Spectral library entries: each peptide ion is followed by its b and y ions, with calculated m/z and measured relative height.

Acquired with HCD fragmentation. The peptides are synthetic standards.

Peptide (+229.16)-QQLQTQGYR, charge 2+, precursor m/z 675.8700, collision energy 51
'486.287' '100.0' "b2", '358.229' '81.0' "b1", '175.119' '56.0' "y1", '599.371' '28.0' "b3", '727.430' '14.0' "b4", '395.204' '9.0' "y3", '523.262' '7.0' "y4", '624.310' '6.0' "y5"
'338.182' '5.0' "y2", '752.369' '3.0' "y6", '828.478' '3.0' "b5", '865.453' '2.0' "y7", '993.511' '2.0' "y8"

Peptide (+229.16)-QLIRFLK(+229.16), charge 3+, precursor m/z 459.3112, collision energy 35
'376.276' '100.0' "y1", '471.313' '93.0' "b2", '358.229' '69.0' "b1", '489.360' '64.0' "y2", '636.428' '59.0' "y3", '370.753' '51.0' "b4^2", '120.081' '42.0' "immonium F", '584.397' '25.0' "b3"
'500.829' '10.0' "b6^2", '444.287' '9.0' "b5^2", '396.768' '7.0' "y4^2", '245.184' '2.0' "y2^2", '1018.697' '2.0' "y6", '318.718' '1.0' "y3^2", '740.498' '1.0' "b4", '1000.651' '1.0' "b6"

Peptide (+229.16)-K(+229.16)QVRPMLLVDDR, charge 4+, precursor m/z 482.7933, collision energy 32
'547.009' '100.0' "b10^3", '290.146' '53.0' "y2", '585.352' '29.0' "b11^3", '175.119' '24.0' "y1", '475.644' '9.0' "b8^3", '712.962' '9.0' "b8^2", '508.667' '7.0' "b9^3", '504.241' '6.0' "y4"
'617.325' '6.0' "y5", '405.173' '4.0' "y3", '437.949' '4.0' "b7^3", '656.420' '4.0' "b7^2", '324.224' '3.0' "b4^3", '358.247' '3.0' "b2^2", '485.832' '3.0' "b4^2", '730.409' '3.0' "y6"
'294.218' '2.0' "b1^2", '400.255' '2.0' "b6^3", '407.781' '2.0' "b3^2", '671.369' '2.0' "y11^2", '762.497' '2.0' "b9^2", '958.503' '2.0' "y8"

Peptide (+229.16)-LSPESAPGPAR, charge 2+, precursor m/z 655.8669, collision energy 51
'175.119' '100.0' "y1", '430.286' '95.9' "b2", '343.254' '95.0' "b1", '497.283' '53.5' "y5", '656.382' '52.5' "b4", '743.414' '36.4' "b5", '655.352' '34.4' "y7", '343.209' '15.1' "y3"
'881.448' '14.1' "y9", '568.320' '13.1' "y6", '814.451' '12.1' "b6", '400.230' '10.1' "y4", '968.480' '9.1' "y10", '784.395' '6.1' "y8", '246.156' '4.0' "y2", '527.339' '2.0' "b3"
'911.504' '1.0' "b7"

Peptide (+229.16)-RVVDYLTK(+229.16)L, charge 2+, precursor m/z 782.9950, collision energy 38
'699.435' '100.0' "b4", '866.555' '53.0' "y5", '386.271' '24.0' "b1", '590.407' '19.0' "y3", '717.448' '17.0' "b8^2", '489.360' '15.0' "y2", '1179.719' '9.0' "y8", '981.582' '8.0' "y6"
'584.408' '7.0' "b3", '862.498' '5.0' "b5", '1080.650' '5.0' "y7", '485.340' '4.0' "b2", '1076.630' '3.0' "b7", '975.582' '2.0' "b6"

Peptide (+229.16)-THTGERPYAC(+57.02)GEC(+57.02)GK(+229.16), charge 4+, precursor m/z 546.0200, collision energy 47
'433.297' '100.0' "y2", '593.328' '40.0' "y3", '376.276' '35.0' "y1", '586.307' '21.0' "b8^2", '331.218' '18.0' "b1", '468.277' '15.0' "b2", '456.248' '13.0' "b6^2", '621.825' '13.0' "b9^2"
'730.351' '8.0' "b11^2", '234.642' '7.0' "b2^2", '297.168' '7.0' "y3^2", '701.840' '6.0' "b10^2", '755.389' '6.0' "b5", '285.166' '5.0' "b3^2", '217.152' '3.0' "y2^2", '391.207' '3.0' "b8^3"
'722.370' '3.0' "y4", '779.392' '3.0' "y5", '188.642' '2.0' "y1^2", '304.501' '2.0' "b6^3", '569.324' '2.0' "b3"

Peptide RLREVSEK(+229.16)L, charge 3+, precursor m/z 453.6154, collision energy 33
'601.869' '100.0' "y8^2", '489.360' '45.9' "y2", '705.434' '32.6' "y4", '278.172' '22.4' "b4^2", '618.402' '22.4' "y3", '545.327' '21.4' "y7^2", '435.743' '20.4' "b7^2", '213.650' '12.2' "b3^2"
'132.102' '10.2' "y1", '804.503' '10.2' "y5", '371.222' '7.1' "b6^2", '933.545' '6.1' "y6", '327.706' '5.1' "b5^2", '870.479' '4.1' "b7", '270.192' '3.1' "b2"

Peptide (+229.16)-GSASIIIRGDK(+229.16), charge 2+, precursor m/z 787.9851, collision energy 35
'376.276' '100.0' "y1", '600.351' '68.0' "b10^2", '758.461' '38.0' "b6", '1199.695' '36.0' "b10", '645.377' '29.0' "b5", '532.293' '21.0' "b4", '548.324' '19.0' "y3", '871.545' '12.0' "b7"
'445.261' '11.0' "b3", '287.192' '10.0' "b1", '374.224' '10.0' "b2", '514.327' '10.0' "b8^2", '930.593' '7.0' "y6", '1027.646' '7.0' "b8", '1130.709' '6.0' "y8", '704.425' '5.0' "y4"
'542.837' '4.0' "b9^2", '817.509' '4.0' "y5", '1288.779' '4.0' "y10", '491.303' '3.0' "y2", '644.893' '3.0' "y10^2"

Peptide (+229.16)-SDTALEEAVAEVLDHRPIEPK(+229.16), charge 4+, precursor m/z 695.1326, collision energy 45
'604.314' '100.0' "b4", '553.338' '65.0' "y7^2", '717.398' '61.0' "b5", '473.328' '45.0' "y2", '846.441' '43.0' "b6", '533.277' '30.0' "b3", '812.508' '25.0' "y5", '975.483' '23.0' "b7"
'432.229' '20.0' "b2", '1046.520' '12.0' "b8", '816.967' '10.0' "y12^2", '376.276' '9.0' "y1", '602.371' '6.0' "y3", '716.927' '6.0' "y10^2", '667.393' '5.0' "y9^2", '781.449' '5.0' "y11^2"
'317.202' '4.0' "b1", '484.808' '4.0' "y6^2", '610.851' '3.0' "y8^2", '866.501' '3.0' "y13^2", '1105.668' '3.0' "y7", '715.455' '1.0' "y4", '902.020' '1.0' "y14^2", '1220.695' '1.0' "y8"

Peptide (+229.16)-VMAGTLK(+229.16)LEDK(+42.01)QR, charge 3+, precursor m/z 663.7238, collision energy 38
'473.283' '100.0' "y3", '175.119' '90.0' "y1", '329.239' '59.0' "b1", '758.944' '54.0' "b10^2", '580.367' '38.0' "b7^2", '830.966' '36.0' "y12^2", '588.310' '35.0' "y4", '460.279' '31.0' "b2"
'701.431' '31.0' "b9^2", '689.385' '17.0' "b5", '830.437' '17.0' "y6", '908.026' '17.0' "b12^2", '636.909' '16.0' "b8^2", '531.316' '14.0' "b3", '765.446' '14.0' "y11^2", '729.927' '10.0' "y10^2"
'802.469' '9.0' "b6", '303.178' '8.0' "y2", '717.353' '7.0' "y5", '843.997' '7.0' "b11^2", '594.351' '6.0' "y7^2"

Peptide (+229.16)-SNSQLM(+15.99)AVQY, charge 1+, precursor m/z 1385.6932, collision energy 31
'759.420' '100.0' "b5", '646.336' '86.0' "b4", '977.492' '53.0' "b7", '906.455' '45.0' "b6", '1076.561' '39.0' "b8", '518.277' '19.0' "b3", '1204.619' '18.0' "b9", '431.245' '14.0' "b2"
'317.202' '6.0' "b1", '310.140' '2.0' "y2"

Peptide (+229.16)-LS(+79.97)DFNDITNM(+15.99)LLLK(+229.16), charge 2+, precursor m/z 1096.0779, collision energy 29
'376.276' '100.0' "y1", '489.360' '50.0' "y2", '625.280' '46.0' "b3", '343.254' '31.0' "b1", '1001.418' '28.0' "b6", '1190.738' '24.0' "y8", '602.444' '19.0' "y3", '1077.654' '19.0' "y7"
'715.528' '15.0' "y4", '1114.502' '14.0' "b7", '1566.876' '13.0' "y11", '772.348' '12.0' "b4", '886.391' '12.0' "b5", '510.253' '10.0' "b2", '976.606' '9.0' "y6", '862.563' '8.0' "y5"

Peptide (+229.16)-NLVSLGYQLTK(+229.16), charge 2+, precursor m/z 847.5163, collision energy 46
'344.213' '100.0' "b1", '457.297' '58.0' "b2", '376.276' '34.0' "y1", '556.366' '31.0' "b3", '643.398' '24.0' "b4", '477.323' '17.0' "y2", '813.503' '13.0' "b6", '590.407' '9.0' "y3"
'718.466' '5.0' "y4", '756.482' '5.0' "b5", '938.551' '4.0' "y6", '976.567' '4.0' "b7", '881.529' '2.0' "y5"